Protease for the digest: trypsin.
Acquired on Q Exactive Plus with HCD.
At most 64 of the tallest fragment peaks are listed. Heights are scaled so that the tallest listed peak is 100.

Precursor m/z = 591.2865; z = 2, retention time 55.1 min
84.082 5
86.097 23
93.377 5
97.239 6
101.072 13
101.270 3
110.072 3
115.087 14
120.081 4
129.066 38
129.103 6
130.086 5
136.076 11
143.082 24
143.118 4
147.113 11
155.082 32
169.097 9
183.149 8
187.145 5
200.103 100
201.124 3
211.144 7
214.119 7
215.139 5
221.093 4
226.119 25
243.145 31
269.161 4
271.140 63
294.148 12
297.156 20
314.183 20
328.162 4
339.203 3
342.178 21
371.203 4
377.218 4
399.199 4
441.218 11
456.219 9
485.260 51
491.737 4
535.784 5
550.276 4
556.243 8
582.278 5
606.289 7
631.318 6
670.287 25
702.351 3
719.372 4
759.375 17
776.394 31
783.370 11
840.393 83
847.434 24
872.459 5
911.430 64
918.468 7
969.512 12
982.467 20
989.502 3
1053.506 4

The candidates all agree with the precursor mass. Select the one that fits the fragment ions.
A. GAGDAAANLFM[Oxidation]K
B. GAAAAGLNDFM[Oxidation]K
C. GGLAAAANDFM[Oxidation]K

Choice B (GAAAAGLNDFM[Oxidation]K). Totals of matched b and y ions: 5 for A, 17 for B and 5 for C.

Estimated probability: 99%
Explained peaks: 84.082 -> imm K-NH3 | 86.097 -> imm L/I | 101.072 -> a2 | 115.087 -> int(AA-CO) | 120.081 -> imm F | 129.066 -> b2 | 129.103 -> y1-H2O | 130.086 -> y1-NH3 | 143.082 -> int(AA) | 147.113 -> y1 | 200.103 -> b3 | 214.119 -> int(AAA) | 243.145 -> a4 | 271.140 -> b4 | 294.148 -> y2 | 314.183 -> a5 | 342.178 -> b5 | 371.203 -> a6 | 377.218 -> y3-CH4SO | 399.199 -> b6 | 441.218 -> y3 | 456.219 -> y8²⁺ | 491.737 -> y9²⁺ | 556.243 -> y4 | 582.278 -> prec-H2O²⁺ | 606.289 -> y5-CH4SO | 670.287 -> y5 | 719.372 -> y6-CH4SO | 776.394 -> y7-CH4SO | 783.370 -> y6 | 840.393 -> y7 | 847.434 -> y8-CH4SO | 911.430 -> y8 | 918.468 -> y9-CH4SO | 982.467 -> y9 | 989.502 -> y10-CH4SO | 1053.506 -> y10